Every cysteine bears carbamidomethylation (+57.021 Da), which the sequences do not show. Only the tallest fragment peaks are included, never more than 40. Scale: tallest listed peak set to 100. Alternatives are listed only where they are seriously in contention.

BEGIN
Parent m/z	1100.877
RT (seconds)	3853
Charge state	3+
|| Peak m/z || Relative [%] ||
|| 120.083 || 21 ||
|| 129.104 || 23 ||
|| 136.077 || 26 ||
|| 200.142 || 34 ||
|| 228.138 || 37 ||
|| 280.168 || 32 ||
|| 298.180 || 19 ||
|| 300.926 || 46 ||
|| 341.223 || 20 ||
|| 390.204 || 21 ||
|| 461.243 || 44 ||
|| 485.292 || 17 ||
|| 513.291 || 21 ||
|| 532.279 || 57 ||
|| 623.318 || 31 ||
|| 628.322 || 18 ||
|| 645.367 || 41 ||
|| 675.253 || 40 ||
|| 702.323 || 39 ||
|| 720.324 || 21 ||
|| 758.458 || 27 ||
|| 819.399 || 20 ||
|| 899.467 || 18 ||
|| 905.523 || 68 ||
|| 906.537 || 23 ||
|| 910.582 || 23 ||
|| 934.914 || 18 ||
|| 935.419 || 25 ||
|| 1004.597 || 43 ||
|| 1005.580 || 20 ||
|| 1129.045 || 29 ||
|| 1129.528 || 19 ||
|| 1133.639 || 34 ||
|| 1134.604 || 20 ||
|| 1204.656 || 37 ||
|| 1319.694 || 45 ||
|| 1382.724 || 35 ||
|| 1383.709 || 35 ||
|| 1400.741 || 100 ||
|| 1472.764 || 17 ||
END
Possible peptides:
1. VGLGWDTNKYDGQGDFDLDAEVFLLAANEK 90%
Share of listed intensity explained: 46% | Cleavages seen: 12 of 29 | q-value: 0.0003 | Taxon: Carnobacterium maltaromaticum
Fragment matches:
  390.204 y3
  461.243 y4
  532.279 y5
  645.367 y6
  758.458 y7
  905.523 y8
  1004.597 y9
  1133.639 y10
  1319.694 y12
  513.291 b5
  628.322 b6
  934.914 b17++
  129.104 a2
  485.292 a5
  228.138 GLG internal
  120.083 F immonium
  136.077 Y immonium
  935.419 b17++ isotope

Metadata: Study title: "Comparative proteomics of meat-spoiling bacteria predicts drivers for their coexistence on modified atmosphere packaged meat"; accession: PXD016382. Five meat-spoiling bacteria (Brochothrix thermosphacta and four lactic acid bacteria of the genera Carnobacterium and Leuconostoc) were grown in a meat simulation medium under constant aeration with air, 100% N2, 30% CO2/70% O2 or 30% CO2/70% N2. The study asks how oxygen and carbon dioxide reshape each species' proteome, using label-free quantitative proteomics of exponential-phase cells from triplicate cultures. Experimental condition: material: bacterial cells; medium: meat simulation medium; time: exponential growth phase. The proteins had been digested by trypsin. Fragmentation: HCD; instrument: Q Exactive HF-X.